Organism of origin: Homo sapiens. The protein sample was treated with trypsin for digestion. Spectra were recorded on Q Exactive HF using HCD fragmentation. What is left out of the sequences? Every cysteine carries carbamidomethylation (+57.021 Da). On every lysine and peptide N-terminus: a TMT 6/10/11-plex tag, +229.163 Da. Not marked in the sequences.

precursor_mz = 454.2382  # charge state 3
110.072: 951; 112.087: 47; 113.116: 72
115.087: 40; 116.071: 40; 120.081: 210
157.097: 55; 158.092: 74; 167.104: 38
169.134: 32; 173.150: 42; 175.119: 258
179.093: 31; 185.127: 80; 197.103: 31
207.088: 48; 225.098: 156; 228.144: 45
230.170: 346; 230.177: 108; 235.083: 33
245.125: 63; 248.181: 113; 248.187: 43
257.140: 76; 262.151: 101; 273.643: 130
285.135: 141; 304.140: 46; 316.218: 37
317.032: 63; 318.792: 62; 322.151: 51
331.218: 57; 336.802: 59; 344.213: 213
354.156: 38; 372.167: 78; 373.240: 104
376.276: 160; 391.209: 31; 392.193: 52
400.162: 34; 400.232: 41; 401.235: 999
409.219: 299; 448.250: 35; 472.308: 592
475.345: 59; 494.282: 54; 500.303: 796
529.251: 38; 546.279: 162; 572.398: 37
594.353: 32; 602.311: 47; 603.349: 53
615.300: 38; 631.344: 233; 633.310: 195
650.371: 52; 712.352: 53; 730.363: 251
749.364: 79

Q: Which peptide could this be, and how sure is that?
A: NGVMPSHFSR (99%)

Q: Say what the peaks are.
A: 110.072 is imm. H, 112.087 is imm. R-NH3, 120.081 is imm. F, 157.097 is internal-GV, 158.092 is y1-NH3, 175.119 is y1, 197.103 is internal-SH-CO, 207.088 is internal-SH-H2O, 225.098 is internal-SH, 230.170 is cleaved tag, 245.125 is y2-NH3, 257.140 is internal-HF-CO, 262.151 is y2, 273.643 is y4^2+, 285.135 is internal-HF, 304.140 is internal-PSH-H2O, 316.218 is a1, 322.151 is internal-PSH, 344.213 is b1, 354.156 is internal-SHF-H2O, 372.167 is internal-SHF, 373.240 is a2, 391.209 is y3-H2O, 392.193 is y3-NH3, 401.235 is b2, 409.219 is y3, 472.308 is a3, 500.303 is b3, 529.251 is y4-NH3, 546.279 is y4, 603.349 is a4, 615.300 is y5-H2O, 631.344 is b4, 633.310 is y5, 712.352 is y6-H2O, 730.363 is y6

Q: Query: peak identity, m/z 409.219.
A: m/z: 409.219 | Ion: y3 | Description: the last 3 residues (FSR), charge 1+

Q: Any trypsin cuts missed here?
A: Count: 0.

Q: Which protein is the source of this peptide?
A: Small ribosomal subunit protein eS19 (RPS19, P39019), residues 85 to 94.

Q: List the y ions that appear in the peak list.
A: y1, y2, y3, y4, y5 and y6.